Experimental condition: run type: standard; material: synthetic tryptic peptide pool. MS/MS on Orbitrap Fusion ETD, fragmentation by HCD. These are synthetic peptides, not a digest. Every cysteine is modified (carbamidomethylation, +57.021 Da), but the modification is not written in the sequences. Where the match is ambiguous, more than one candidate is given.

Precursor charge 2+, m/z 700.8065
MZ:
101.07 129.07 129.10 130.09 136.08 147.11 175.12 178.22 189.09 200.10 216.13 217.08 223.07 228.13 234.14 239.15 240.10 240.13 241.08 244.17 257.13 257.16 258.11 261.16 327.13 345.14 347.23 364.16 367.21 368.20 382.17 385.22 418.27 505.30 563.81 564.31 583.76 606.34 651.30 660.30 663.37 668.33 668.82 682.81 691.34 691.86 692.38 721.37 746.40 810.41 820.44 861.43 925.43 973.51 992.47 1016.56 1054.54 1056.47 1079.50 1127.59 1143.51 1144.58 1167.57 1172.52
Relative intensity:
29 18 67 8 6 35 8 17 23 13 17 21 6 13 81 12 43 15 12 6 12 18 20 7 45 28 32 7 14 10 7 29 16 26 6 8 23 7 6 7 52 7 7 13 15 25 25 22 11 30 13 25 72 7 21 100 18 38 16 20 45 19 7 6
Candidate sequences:
1) EQSMDM(+15.99)GTSALSK [99%]
Modified residues: oxidation on M6
Calculated monoisotopic mass: 1399.5959 Da
Backbone bonds with an ion: 11 of 12
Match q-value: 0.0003
Peptide ends: one end was not made by the enzyme
Peak labels: 147.11: y1 | 234.14: y2 | 347.23: y3 | 418.27: y4 | 505.30: y5 | 606.34: y6 | 663.37: y7 | 810.41: y8 | 925.43: y9 | 1056.47: y10 | 1143.51: y11 | 258.11: b2 | 345.14: b3 | 129.10: y1-H2O | 130.09: y1-NH3 | 216.13: y2-H2O | 746.40: y8-CH4SO | 861.43: y9-CH4SO | 992.47: y10-CH4SO | 1079.50: y11-CH4SO | 240.10: b2-H2O | 241.08: b2-NH3 | 327.13: b3-H2O | 189.09: internal TS | 101.07: immonium Q